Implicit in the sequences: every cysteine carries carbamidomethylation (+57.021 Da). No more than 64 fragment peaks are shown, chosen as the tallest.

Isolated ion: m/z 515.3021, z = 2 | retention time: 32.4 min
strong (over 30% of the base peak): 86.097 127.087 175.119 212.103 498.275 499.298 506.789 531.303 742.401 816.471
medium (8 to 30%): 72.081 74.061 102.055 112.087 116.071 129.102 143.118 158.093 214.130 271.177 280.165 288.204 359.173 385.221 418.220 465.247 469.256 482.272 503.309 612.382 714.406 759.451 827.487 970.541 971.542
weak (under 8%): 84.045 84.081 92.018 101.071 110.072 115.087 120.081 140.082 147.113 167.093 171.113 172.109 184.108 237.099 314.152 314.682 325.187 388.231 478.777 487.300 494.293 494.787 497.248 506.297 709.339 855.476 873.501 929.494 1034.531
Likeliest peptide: FNRIPNIR (0.50); or FNRINPIR (0.20)
These differ by one swap of neighbours.
Precursor neutral mass: 1028.590 Da
Assigned peaks (first sequence): {"imm L/I": 86.097, "imm R-NH3": 112.087, "imm F": 120.081, "y1-NH3": 158.093, "y1": 175.119, "PN-CO internal": 184.108, "PN internal": 212.103, "y2-NH3": 271.177, "y2": 288.204, "b5^2": 314.682, "IPN internal": 325.187, "y3-NH3": 385.221, "b3": 418.220, "y4-NH3": 482.272, "y4": 499.298, "a4": 503.309, "p-H2O^2": 506.297, "p-NH3^2": 506.789, "b4": 531.303, "y5": 612.382, "a6": 714.406, "b6": 742.401, "a7": 827.487, "b7": 855.476}

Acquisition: This one is from Sus scrofa domesticus. Cleaved with trypsin. Instrument: Q Exactive HF; fragmentation: HCD.